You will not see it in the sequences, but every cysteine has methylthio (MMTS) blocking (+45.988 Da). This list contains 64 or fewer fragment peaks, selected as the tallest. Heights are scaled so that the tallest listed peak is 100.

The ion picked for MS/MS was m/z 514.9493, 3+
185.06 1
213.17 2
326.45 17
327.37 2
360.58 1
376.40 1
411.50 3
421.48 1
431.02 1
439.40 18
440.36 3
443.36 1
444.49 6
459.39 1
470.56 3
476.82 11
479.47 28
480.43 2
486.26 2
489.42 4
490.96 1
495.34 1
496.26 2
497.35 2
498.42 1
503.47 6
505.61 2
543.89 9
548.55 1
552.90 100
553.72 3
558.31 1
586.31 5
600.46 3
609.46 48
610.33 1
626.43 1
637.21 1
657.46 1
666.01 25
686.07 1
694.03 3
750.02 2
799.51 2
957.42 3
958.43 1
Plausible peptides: {"DPLLFPSFIHTQK": "99%"}
PTMs: none
Formula: C74H111N17O19
Mass error: +1.2 ppm
Bonds covered: 5 of 12
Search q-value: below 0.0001
Protein: Catalase (BEMITA_LOCUS2859, A0A9P0F0B0)
Residues: 197-209
Protein's organism: Bemisia tabaci
Neutral mass: 1541.826 Da
Ion assignments: y8 at 957.42, y8^2 at 479.47, y9^2 at 552.90, y10^2 at 609.46, y11^2 at 666.01, y11^3 at 444.49, y12^3 at 476.82, b2 at 213.17, b3 at 326.45, b4 at 439.40, b5 at 586.31, y4-NH3 at 496.26, y9-H2O^2 at 543.89, y10-H2O^2 at 600.46, b4 iso1 at 440.36, y8 iso1 at 958.43

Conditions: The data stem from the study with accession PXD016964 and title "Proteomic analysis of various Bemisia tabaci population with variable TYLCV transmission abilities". Organism: Bemisia tabaci. Conditions of this sample: material: whole adult insects; medium: cotton seedlings. Protease used: trypsin. The instrument used was LTQ Orbitrap Velos. Fragment m/z values are accurate only to about 0.5.